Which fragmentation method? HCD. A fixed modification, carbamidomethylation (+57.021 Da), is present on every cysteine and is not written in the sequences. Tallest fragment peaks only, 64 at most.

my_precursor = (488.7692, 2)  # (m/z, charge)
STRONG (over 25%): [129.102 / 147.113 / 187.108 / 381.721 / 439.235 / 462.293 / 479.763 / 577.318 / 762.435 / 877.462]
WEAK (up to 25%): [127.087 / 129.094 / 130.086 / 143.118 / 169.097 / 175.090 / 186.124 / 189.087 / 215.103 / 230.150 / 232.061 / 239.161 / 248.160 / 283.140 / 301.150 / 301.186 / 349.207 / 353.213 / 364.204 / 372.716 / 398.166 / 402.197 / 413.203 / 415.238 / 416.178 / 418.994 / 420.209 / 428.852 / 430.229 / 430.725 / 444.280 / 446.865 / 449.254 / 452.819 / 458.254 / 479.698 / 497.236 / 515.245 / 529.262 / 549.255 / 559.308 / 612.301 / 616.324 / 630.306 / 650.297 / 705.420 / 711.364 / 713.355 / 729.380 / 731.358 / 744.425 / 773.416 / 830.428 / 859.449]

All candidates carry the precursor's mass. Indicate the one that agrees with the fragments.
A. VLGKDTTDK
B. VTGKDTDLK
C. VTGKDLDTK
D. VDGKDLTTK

Result: D, VDGKDLTTK.

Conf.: almost certain, 99%
Peak identities: 129.10 -> y1-H2O, 130.09 -> y1-NH3, 147.11 -> y1, 186.12 -> int(GK), 187.11 -> a2, 215.10 -> b2, 230.15 -> y2-H2O, 248.16 -> y2, 301.15 -> int(DGK), 349.21 -> y3, 353.21 -> y6^2, 372.72 -> y7-H2O^2, 381.72 -> y7^2, 416.18 -> int(DGKD), 430.23 -> y8-H2O^2, 430.73 -> y8-NH3^2, 439.24 -> y8^2, 444.28 -> y4-H2O, 462.29 -> y4, 479.76 -> precursor-H2O^2, 497.24 -> b5-H2O, 515.25 -> b5, 559.31 -> y5-H2O, 577.32 -> y5, 705.42 -> y6, 711.36 -> b7-H2O, 729.38 -> b7, 744.43 -> y7-H2O, 762.44 -> y7, 830.43 -> b8, 859.45 -> y8-H2O, 877.46 -> y8